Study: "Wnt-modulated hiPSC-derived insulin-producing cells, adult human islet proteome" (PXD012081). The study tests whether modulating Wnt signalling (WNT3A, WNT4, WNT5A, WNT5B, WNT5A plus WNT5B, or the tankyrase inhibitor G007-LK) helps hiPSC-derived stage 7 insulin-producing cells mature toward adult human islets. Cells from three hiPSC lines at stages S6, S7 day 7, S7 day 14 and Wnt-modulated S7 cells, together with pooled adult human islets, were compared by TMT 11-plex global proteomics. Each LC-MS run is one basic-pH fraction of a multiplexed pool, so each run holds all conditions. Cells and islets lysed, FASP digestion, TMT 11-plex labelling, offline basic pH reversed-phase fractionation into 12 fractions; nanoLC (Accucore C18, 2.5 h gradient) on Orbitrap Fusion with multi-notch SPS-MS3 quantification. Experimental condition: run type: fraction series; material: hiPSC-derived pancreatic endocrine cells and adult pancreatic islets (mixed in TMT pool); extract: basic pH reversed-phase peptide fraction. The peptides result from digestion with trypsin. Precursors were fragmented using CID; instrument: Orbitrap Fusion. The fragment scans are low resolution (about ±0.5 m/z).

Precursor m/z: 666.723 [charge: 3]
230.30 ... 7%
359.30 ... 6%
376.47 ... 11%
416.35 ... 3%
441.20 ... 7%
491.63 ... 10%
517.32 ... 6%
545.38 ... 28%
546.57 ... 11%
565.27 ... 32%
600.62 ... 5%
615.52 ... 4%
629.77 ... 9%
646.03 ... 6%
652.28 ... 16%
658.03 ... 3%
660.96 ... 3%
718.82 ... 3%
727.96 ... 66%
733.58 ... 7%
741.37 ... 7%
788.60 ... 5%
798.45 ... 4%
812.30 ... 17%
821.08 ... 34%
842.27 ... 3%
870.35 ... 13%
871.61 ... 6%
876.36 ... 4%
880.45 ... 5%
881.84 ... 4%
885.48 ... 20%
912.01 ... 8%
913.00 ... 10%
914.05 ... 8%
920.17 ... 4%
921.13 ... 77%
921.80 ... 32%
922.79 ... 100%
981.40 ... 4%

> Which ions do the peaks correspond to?
376.47 -> y1; 416.35 -> b2; 491.63 -> y4^2; 517.32 -> a3; 545.38 -> b3; 546.57 -> b3 13C; 565.27 -> y5^2; 629.77 -> y6^2; 660.96 -> p-H2O^3; 733.58 -> y2; 741.37 -> b5; 812.30 -> b10^2 or y10-NH3^2; 870.35 -> b6; 880.45 -> y3

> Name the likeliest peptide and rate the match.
{"[+229.1629]-EGEPVEFTFK[+229.1629]K[+229.1629]": 0.99}

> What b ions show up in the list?
b2, b3, b5 and b6.